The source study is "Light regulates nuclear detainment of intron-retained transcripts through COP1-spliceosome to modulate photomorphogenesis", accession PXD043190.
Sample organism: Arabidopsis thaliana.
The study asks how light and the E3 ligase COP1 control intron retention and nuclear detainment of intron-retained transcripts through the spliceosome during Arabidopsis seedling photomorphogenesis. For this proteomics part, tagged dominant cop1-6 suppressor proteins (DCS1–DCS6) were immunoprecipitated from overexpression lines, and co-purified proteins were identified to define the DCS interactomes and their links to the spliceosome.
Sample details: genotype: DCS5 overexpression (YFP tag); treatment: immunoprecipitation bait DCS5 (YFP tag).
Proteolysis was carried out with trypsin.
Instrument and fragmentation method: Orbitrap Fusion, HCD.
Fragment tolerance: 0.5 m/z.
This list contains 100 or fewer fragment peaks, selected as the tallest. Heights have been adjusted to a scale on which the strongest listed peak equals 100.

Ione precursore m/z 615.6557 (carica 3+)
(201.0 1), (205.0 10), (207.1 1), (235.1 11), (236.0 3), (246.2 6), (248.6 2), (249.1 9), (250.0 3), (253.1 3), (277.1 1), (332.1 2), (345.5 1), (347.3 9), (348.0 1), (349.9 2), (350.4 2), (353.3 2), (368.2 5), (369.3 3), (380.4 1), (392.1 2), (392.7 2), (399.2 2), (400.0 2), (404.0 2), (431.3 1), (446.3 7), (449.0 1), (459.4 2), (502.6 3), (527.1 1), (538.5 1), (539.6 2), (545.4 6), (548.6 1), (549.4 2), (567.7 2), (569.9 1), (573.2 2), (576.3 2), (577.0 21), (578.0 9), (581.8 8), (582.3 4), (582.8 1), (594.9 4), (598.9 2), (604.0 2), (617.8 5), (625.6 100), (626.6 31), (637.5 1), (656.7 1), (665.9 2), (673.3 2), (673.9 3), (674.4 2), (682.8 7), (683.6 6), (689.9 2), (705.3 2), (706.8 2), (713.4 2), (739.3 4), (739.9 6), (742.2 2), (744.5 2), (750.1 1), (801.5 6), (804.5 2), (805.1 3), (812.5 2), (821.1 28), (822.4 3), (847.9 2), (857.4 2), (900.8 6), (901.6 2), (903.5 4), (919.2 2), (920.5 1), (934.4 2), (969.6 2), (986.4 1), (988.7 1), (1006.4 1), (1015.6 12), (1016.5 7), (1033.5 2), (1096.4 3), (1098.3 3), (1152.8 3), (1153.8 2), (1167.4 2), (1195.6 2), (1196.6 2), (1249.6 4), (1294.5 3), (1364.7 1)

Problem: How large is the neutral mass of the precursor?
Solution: Evaluating 3 × (m/z − 1.00728) gives 1843.945 Da.

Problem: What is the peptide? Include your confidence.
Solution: {"GFYLDPHDVQQVVTVK": 0.99}

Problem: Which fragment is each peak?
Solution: {"b2+": 205.0, "y2+": 246.2, "y3+": 347.3, "b3+": 368.2, "y4+": 446.3, "y5+": 545.4, "y10++": 577.0, "y11++": 625.6, "y12++": 682.8, "y7+": 801.5, "y14++": 821.1, "y9+": 1015.6, "y9+ iso1": 1016.5, "y10+": 1152.8, "y10+ iso1": 1153.8}

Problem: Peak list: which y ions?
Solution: y2, y3, y4, y5, y7, y9, y10, y11, y12 and y14.

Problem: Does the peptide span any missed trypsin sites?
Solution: None.